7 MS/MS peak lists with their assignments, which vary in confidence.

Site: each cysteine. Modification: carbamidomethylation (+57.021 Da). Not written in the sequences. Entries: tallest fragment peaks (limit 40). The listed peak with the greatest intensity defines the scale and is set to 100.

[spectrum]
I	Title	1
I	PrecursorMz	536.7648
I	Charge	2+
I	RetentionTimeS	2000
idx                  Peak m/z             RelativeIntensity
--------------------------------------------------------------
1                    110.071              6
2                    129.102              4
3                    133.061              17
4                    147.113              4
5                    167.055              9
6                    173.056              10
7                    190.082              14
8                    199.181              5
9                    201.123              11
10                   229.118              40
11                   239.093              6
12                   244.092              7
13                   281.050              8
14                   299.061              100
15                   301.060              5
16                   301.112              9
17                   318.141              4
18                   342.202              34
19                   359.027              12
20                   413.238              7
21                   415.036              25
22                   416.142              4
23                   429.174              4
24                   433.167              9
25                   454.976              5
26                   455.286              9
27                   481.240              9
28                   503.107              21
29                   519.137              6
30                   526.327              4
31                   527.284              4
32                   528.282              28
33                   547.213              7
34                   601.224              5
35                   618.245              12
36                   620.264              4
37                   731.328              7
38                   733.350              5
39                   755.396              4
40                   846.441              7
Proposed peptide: VEILANDQGN, 50%; or VEIIANDQGN, 50%
Annotation for the first candidate:
133.06: y_1
173.06: y_2-NH3
190.08: y_2
201.12: a_2
229.12: b_2
244.09: internal DQ
301.11: y_3-NH3
318.14: y_3
342.20: b_3
416.14: y_4-NH3
429.17: internal ANDQ
433.17: y_4
455.29: b_4
526.33: b_5
547.21: y_5
601.22: y_6-NH3
618.25: y_6
731.33: y_7
755.40: b_7

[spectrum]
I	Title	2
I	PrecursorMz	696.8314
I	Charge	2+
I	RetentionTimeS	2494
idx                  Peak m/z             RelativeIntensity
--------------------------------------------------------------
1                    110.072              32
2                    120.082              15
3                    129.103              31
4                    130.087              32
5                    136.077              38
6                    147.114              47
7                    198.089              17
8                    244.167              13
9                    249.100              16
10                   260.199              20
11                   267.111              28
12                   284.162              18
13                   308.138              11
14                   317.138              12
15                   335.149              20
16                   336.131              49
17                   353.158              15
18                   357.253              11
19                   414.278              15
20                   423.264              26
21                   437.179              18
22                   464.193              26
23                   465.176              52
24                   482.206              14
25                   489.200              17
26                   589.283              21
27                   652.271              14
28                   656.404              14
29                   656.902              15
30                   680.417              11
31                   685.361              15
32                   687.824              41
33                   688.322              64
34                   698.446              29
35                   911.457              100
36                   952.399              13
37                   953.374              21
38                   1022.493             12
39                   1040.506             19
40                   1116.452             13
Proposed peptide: QSHEPEFDYLK, 99%
Annotation:
110.07: imm H
120.08: imm F
129.10: y_1-H2O
130.09: y_1-NH3
136.08: imm Y
147.11: y_1
198.09: b_2-H2O
249.10: internal HE-H2O
260.20: y_2
267.11: internal HE
335.15: b_3-H2O
336.13: b_3-NH3
353.16: b_3
423.26: y_3
464.19: b_4-H2O
465.18: b_4-NH3
482.21: b_4
489.20: internal PEFD
589.28: y_9++
652.27: internal PEFDY
685.36: y_5
687.82: prec-H2O++
688.32: prec-NH3++
911.46: y_7
952.40: b_8-H2O
953.37: b_8-NH3
1022.49: y_8-H2O
1040.51: y_8

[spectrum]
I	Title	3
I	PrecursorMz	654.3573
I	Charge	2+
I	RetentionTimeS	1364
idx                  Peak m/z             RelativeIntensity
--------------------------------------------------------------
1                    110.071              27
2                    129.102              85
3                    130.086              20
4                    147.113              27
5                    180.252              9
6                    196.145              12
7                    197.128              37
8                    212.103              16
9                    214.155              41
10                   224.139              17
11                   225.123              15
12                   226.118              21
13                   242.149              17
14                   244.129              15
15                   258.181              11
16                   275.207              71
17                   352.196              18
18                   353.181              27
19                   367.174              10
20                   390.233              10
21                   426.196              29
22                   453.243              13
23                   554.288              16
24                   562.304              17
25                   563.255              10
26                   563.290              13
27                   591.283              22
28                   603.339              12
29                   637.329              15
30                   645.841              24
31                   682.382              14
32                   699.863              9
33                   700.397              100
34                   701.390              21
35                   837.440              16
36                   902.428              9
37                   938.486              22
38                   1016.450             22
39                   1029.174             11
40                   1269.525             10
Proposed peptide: QLQTHPNVDKK, 99%
Annotation:
110.07: imm H
129.10: y_1-H2O
130.09: y_1-NH3
147.11: y_1
212.10: internal PN
214.16: a_2
224.14: b_2-H2O
225.12: b_2-NH3
242.15: b_2
244.13: internal DK
258.18: y_2-NH3
275.21: y_2
352.20: b_3-H2O
367.17: internal QTH
390.23: y_3
426.20: internal PNVD
453.24: b_4-H2O
554.29: internal PNVDK
591.28: b_5-NH3
603.34: y_5
645.84: prec-NH3++
682.38: y_6-H2O
700.40: y_6

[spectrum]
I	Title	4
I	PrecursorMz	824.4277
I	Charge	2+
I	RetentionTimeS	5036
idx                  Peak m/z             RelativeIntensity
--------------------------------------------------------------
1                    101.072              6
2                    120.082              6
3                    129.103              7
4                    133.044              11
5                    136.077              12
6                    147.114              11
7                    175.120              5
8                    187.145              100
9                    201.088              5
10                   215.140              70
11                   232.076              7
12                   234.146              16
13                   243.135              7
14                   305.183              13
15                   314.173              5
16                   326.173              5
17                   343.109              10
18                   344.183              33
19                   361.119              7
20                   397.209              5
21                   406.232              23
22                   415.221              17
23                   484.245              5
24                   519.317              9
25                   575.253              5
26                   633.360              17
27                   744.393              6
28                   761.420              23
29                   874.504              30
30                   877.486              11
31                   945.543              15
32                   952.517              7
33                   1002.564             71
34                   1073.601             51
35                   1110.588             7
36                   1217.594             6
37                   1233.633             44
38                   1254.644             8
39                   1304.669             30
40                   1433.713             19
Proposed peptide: TLEACAGALQNLTASK, 99%
Annotation:
101.07: imm Q
129.10: y_1-H2O
133.04: imm C(cam)
147.11: y_1
187.15: a_2
201.09: internal EA
215.14: b_2
232.08: internal AC
234.15: y_2
243.14: internal LE
305.18: y_3
314.17: internal LEA
326.17: b_3-H2O
343.11: internal EAC-H2O
344.18: b_3
361.12: internal EAC
397.21: b_4-H2O
406.23: y_4
415.22: b_4
519.32: y_5
575.25: b_5
633.36: y_6
744.39: y_7-NH3
761.42: y_7
874.50: y_8
945.54: y_9
1002.56: y_10
1073.60: y_11
1233.63: y_12
1304.67: y_13
1433.71: y_14

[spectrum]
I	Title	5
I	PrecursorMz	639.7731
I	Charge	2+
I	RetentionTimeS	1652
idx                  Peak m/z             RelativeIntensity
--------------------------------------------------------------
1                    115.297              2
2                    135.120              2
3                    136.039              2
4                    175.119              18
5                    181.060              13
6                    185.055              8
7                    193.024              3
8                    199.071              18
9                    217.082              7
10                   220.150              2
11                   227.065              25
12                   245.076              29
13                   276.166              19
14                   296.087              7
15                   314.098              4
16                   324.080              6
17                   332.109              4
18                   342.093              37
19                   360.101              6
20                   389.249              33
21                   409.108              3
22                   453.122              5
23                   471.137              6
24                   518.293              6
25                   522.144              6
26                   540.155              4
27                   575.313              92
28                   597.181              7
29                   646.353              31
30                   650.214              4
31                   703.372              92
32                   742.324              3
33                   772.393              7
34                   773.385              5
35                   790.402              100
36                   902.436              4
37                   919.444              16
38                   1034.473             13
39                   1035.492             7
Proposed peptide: EDDESGAGELTR, 99%
Annotation:
175.12: y_1
217.08: a_2
227.07: b_2-H2O
245.08: b_2
276.17: y_2
332.11: a_3
342.09: b_3-H2O
360.10: b_3
389.25: y_3
471.14: b_4-H2O
518.29: y_4
575.31: y_5
646.35: y_6
703.37: y_7
772.39: y_8-H2O
790.40: y_8
919.44: y_9
1034.47: y_10

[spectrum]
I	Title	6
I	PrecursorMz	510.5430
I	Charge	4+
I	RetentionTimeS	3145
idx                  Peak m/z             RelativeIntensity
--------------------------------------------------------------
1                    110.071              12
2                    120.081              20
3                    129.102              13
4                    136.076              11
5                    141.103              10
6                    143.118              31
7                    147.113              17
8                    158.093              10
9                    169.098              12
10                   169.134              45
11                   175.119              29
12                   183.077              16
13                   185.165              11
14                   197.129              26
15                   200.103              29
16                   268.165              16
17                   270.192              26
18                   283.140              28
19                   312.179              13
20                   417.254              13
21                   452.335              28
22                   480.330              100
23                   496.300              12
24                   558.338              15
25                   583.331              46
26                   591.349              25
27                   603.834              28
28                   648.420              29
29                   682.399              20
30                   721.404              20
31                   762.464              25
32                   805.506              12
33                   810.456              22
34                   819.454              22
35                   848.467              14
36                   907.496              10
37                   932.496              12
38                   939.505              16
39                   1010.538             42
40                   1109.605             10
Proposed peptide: RIPLPANAPVAEQVSALHR, 99%
Annotation:
110.07: imm H
141.10: internal PA-CO
158.09: y_1-NH3
169.10: internal PA
169.13: internal PV-CO
175.12: y_1
197.13: internal PV
268.17: internal APV
270.19: b_2
283.14: internal PAN
312.18: y_2
417.25: b_8++
452.34: a_4
480.33: b_4
496.30: y_4
583.33: y_5
603.83: y_11++
648.42: b_6
682.40: y_6
762.46: b_7
810.46: y_7
939.51: y_8
1010.54: y_9
1109.61: y_10

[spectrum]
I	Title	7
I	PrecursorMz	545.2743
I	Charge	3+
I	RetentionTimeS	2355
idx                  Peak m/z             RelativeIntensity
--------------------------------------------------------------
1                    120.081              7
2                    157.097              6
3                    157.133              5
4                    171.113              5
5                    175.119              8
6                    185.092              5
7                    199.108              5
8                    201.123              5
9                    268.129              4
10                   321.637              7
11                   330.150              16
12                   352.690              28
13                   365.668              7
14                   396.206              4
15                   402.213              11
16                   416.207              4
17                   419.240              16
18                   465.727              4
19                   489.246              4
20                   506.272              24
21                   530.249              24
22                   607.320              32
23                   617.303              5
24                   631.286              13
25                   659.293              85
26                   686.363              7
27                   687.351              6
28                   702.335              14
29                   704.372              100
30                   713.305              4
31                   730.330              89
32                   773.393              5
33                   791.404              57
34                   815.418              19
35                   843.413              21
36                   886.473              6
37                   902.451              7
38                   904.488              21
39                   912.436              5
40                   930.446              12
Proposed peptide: RMAGNEALSPTSPFR, 99%
Annotation:
120.08: imm F
157.10: internal SP-CO
171.11: internal PT-CO
175.12: y_1
185.09: internal SP
199.11: internal PT
201.12: internal LS
321.64: b_6-NH3++
330.15: b_6++
352.69: y_6++
365.67: b_7++
396.21: y_7++
402.21: y_3-NH3
416.21: b_4
419.24: y_3
465.73: b_9++
489.25: y_4-NH3
506.27: y_4
530.25: b_5
607.32: y_5
659.29: b_6
686.36: y_6-H2O
687.35: y_6-NH3
702.34: a_7
704.37: y_6
713.31: b_7-NH3
730.33: b_7
773.39: y_7-H2O
791.40: y_7
815.42: a_8
843.41: b_8
886.47: y_8-H2O
902.45: a_9
904.49: y_8
912.44: b_9-H2O
930.45: b_9

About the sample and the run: The specimen is from Homo sapiens. Ion dissociation was performed by HCD.